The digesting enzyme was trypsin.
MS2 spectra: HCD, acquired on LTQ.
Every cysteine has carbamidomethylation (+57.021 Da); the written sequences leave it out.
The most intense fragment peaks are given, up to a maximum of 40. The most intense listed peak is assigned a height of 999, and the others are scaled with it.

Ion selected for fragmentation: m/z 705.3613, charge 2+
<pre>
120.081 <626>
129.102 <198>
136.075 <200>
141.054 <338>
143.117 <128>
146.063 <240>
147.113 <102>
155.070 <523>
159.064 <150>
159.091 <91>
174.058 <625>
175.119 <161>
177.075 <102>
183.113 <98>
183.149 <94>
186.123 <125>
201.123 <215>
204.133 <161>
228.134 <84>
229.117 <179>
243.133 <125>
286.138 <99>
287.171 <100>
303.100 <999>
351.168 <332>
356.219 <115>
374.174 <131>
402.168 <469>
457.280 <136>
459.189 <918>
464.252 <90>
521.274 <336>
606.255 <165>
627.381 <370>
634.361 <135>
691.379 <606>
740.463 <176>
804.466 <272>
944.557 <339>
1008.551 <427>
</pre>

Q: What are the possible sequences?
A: [+42.0106]-MEVGFLGLGIM[+15.9949]GK
Assignment confidence: confident, 99%

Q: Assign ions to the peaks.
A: 120.081 (immonium F), 129.102 (y1-H2O), 146.063 (a1), 147.113 (y1), 174.058 (b1), 186.123 (y2-H2O), 201.123 (int. EV-CO), 204.133 (y2), 228.134 (int. GLG), 229.117 (int. EV), 286.138 (int. EVG), 287.171 (y3-CH4SO), 303.100 (b2), 351.168 (y3), 374.174 (a3), 402.168 (b3), 459.189 (b4), 464.252 (y4), 521.274 (y5), 606.255 (b5), 627.381 (y7-CH4SO), 634.361 (y6), 691.379 (y7), 740.463 (y8-CH4SO), 804.466 (y8), 944.557 (y10-CH4SO), 1008.551 (y10)

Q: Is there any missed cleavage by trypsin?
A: Count: 0.

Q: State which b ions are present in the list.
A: b1, b2, b3, b4 and b5.

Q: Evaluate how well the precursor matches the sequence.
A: Theory gives m/z 705.3620; the error is then -1.0 ppm.